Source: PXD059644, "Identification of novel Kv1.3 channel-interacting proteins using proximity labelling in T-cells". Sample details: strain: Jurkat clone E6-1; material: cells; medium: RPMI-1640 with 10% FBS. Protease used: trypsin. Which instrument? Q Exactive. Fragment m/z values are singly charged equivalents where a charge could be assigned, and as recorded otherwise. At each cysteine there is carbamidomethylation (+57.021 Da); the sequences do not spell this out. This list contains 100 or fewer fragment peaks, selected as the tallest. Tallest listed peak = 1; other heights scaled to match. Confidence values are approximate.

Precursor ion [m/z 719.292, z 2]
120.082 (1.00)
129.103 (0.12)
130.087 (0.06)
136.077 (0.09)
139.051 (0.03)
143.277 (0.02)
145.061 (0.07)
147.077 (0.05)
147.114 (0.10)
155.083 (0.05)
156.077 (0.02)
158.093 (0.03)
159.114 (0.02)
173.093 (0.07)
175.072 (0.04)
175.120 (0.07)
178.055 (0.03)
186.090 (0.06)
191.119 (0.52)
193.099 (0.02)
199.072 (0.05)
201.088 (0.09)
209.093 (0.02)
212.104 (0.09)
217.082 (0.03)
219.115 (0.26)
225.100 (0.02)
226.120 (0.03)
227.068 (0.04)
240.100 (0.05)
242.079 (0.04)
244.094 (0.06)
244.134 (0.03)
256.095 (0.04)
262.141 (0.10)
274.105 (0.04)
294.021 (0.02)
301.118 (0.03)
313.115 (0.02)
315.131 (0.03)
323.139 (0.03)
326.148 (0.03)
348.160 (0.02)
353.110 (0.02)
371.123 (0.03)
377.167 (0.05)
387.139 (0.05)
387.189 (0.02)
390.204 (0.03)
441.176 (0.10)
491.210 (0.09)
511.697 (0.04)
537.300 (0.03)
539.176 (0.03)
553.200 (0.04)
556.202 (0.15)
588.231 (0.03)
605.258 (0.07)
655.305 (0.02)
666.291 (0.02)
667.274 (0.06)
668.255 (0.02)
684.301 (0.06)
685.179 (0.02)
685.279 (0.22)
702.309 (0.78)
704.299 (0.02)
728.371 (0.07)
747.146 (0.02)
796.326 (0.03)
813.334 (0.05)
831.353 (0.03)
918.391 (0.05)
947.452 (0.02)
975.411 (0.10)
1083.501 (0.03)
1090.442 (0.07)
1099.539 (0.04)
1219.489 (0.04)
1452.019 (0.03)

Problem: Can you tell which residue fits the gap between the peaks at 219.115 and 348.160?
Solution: Spacing 129.045 -> glutamate (E), residue mass 129.043.

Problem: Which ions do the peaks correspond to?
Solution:
imm F 120.082
y(1)-18 129.103
y(1)-17 130.087
internal GS 145.061
y(1) 147.114
internal AE-28 173.093
a(2) 191.119
internal SE-18 199.072
internal AE 201.088
internal PN 212.104
internal SE 217.082
b(2) 219.115
y(2)-18 244.134
internal GSE-18 256.095
y(2) 262.141
internal GSE 274.105
internal PNN 326.148
b(3) 348.160
y(3) 377.167
internal PNND 441.176
y(4) 491.210
internal PNNDD 556.202
y(5)-17 588.231
y(5) 605.258
y(6)-18 684.301
y(6)-17 685.279
y(6) 702.309
y(7)-18 813.334
y(7) 831.353
y(8) 918.391
y(9) 975.411
y(10) 1090.442
y(11) 1219.489

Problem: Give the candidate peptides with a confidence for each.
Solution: FAEDGSEPNNDDK
Match confidence: 0.99

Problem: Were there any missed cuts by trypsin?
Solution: None.

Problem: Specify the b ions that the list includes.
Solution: b2 and b3.

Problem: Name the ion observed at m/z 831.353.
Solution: The peak at m/z 831.353 is assigned to y(7), which represents the last 7 residues (EPNNDDK), charge 1+.